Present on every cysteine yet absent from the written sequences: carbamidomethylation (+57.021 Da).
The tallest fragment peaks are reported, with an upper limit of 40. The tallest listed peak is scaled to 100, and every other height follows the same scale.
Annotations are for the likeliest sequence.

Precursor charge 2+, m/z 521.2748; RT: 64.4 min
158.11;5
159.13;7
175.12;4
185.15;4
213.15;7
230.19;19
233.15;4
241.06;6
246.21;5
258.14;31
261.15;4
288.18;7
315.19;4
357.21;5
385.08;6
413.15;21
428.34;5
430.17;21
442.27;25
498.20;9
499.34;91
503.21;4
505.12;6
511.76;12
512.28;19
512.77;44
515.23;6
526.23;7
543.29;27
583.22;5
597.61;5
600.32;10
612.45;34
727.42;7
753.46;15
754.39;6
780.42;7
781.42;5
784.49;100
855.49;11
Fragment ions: y1 at 175.12; y2 at 246.21; y4 at 442.27; y5 at 499.34; y6 at 612.45; y7 at 727.42; y8 at 784.49; y9 at 855.49; y9 2+ at 428.34; b2 at 258.14; b3 at 315.19; b4 at 430.17; b5 at 543.29; b6 at 600.32; y1-NH3 at 158.11; b4-NH3 at 413.15; a2 at 230.19; p-H2O 2+ at 512.28
Call: WAGDLGPVAR
P(correct): 99%
Modified residues: none; Precursor mass error: -5.1 ppm; Intensity explained: 71%; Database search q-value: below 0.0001; Observed mass: 1040.535 Da

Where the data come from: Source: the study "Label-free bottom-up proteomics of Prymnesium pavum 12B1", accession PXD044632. The sample derives from Prymnesium parvum. Recorded for this sample: strain: 12B1; material: lyophilized cell pellet; extract: tryptic peptides (urea/SDS lysate). Protease: trypsin. MS2 spectra: CID, acquired on Orbitrap Fusion. Fragment masses are of low resolution, good to about 0.5 m/z.